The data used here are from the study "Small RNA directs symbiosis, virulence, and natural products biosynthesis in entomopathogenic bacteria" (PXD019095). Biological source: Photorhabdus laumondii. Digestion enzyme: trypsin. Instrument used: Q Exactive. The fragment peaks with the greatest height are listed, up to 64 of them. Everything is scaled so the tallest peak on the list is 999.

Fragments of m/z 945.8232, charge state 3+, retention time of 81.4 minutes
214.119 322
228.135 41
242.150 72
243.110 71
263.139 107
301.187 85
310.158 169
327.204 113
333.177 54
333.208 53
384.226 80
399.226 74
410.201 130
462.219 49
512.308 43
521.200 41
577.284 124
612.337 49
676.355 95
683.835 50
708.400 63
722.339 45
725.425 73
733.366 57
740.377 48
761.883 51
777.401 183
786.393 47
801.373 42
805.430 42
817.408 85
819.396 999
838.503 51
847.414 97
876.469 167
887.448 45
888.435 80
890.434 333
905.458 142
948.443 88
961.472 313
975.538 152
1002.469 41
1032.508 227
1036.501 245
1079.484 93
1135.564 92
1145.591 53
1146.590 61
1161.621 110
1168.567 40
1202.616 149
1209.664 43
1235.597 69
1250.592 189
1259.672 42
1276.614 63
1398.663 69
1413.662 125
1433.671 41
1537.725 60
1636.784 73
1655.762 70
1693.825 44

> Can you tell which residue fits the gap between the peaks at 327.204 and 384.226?
The interval measures 57.022 and matches glycine (G), residue mass 57.021.

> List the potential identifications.
NVLGLDLLQTLNQYDVMQTVDESVK
Assignment confidence: confident, 99%

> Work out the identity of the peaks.
214.119 -> b2, 228.135 -> internal LN, 242.150 -> internal LQ, 243.110 -> internal NQ, 327.204 -> b3, 384.226 -> b4, 399.226 -> internal LGLD, 521.200 -> internal NQYD, 577.284 -> y5, 612.337 -> b6, 676.355 -> y6, 708.400 -> b7-NH3, 725.425 -> b7, 777.401 -> y7, 838.503 -> b8, 887.448 -> y8-H2O, 888.435 -> y8-NH3, 905.458 -> y8, 1036.501 -> y9, 1135.564 -> y10, 1250.592 -> y11, 1413.662 -> y12, 1655.762 -> y14

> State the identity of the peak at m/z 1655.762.
The identity of the m/z 1655.762 peak is y14: the last 14 residues (NQYDVMQTVDESVK), charge 1+.

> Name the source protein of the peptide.
Dihydroxy-acid dehydratase (ilvD, Q7MYJ5), residues 351 to 375.

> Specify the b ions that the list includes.
b2, b3, b4, b6, b7 and b8.

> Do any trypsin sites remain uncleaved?
Missed cleavages: none.